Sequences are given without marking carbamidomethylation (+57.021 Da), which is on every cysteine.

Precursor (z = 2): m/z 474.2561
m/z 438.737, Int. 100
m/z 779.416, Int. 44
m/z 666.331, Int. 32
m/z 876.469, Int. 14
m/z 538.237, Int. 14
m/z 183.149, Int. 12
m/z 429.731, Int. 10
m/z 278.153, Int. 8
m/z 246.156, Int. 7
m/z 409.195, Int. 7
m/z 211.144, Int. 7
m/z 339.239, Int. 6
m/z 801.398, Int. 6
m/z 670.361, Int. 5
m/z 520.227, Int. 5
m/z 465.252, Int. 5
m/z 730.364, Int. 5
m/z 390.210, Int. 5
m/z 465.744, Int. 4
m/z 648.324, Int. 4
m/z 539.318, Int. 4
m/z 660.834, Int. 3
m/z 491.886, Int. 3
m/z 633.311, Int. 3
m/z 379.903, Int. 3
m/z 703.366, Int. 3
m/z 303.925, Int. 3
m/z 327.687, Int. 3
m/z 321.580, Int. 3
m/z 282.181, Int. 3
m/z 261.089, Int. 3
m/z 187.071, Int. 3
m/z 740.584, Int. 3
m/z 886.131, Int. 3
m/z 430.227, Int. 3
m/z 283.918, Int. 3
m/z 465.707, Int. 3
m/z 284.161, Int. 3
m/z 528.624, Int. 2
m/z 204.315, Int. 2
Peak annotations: y2 (278.153); y3 (409.195); y4 (538.237); y5 (666.331); y6 (779.416); y6^2 (390.210); y7 (876.469); y7^2 (438.737); b3 (282.181); b5 (539.318); b6 (670.361); b7 (801.398); y4-18 (520.227); y5-18 (648.324); y7-18^2 (429.731); y7-17^2 (430.227); precursor-18^2 (465.252); precursor-17^2 (465.744); int(PL-28) (183.149); int(PL) (211.144); int(EM) (261.089); int(PLK) (339.239); int(PLKEMM) (730.364)
Suggested sequence: APLKEMMK
Confidence: 0.99
Modified residues: none; Monoisotopic mass: 946.4980 Da; Error: -0.4 ppm; Explained intensity: 85%; Backbone bonds with an ion: 7 of 7; From protein: Tr-type G domain-containing protein (CTHT_0037850, G0S877); Neutral mass: 946.498 Da; Order not fixed by the main ion series: none

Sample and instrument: The specimen is from Thermochaetoides thermophila. The sample: material: purified mitochondrial complex I. Proteolytic enzyme: trypsin. Fragmentation by HCD; spectra measured on Orbitrap Fusion Lumos.